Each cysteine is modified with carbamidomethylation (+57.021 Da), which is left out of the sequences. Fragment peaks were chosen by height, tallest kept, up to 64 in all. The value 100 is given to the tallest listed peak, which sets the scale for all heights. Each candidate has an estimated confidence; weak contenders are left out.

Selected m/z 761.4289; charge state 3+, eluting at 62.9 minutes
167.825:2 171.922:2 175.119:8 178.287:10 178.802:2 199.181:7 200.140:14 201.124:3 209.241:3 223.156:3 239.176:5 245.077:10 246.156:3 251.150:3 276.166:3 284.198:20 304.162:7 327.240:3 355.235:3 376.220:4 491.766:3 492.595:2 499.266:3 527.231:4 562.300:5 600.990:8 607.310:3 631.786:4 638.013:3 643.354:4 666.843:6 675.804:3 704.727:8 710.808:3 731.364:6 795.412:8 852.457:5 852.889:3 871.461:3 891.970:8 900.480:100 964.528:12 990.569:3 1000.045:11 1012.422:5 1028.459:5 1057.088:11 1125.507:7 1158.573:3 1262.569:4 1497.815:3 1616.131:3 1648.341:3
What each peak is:
- y1 +R, 175.119
- y2 +E, 304.162
- y11++, 666.843
- y12++ +E, 731.364
- y13++ +K, 795.412
- y15++ +PL, 900.480
- y16++ +K, 964.528
- y17++ +A, 1000.045
- y18+++ +L, 704.727
- b3 +GIL, 284.198
- b4 +A, 355.235
- y15-NH3++, 891.970
- a4, 327.240
- int. AK, 200.140
Sequence: GILAKPLKEGTETIERLEER
P(correct): 0.90
Also possible: none in contention
Modified residues: none; Molecular formula: C99H172N28O33; Mass error: +0.3 ppm; Intensity explained: 57%; Backbone bonds with an ion: 9 of 19; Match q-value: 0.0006; Neutral mass: 2281.265 Da; Order taken from the database: G1-I2, P6-L7, G10-E18

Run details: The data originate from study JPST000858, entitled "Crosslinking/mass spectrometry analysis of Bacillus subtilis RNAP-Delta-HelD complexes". Sulfo-SDA photo-crosslinking, SDS-PAGE band excision, in-gel digestion, StageTip desalting; 10% injected directly, 90% SEC-fractionated (Superdex Peptide); C18 nanoLC, Orbitrap Fusion Lumos DDA, HCD, charge 3-7+. Sample conditions: organism: Bacillus subtilis; material: purified RNA polymerase complex; genotype: RNAP from helD and rpoE (delta) deletion strain; treatment: none (RNAP alone); extract: unfractionated digest (10%). Enzyme: trypsin. Tandem mass spectra were obtained on Orbitrap Fusion Lumos.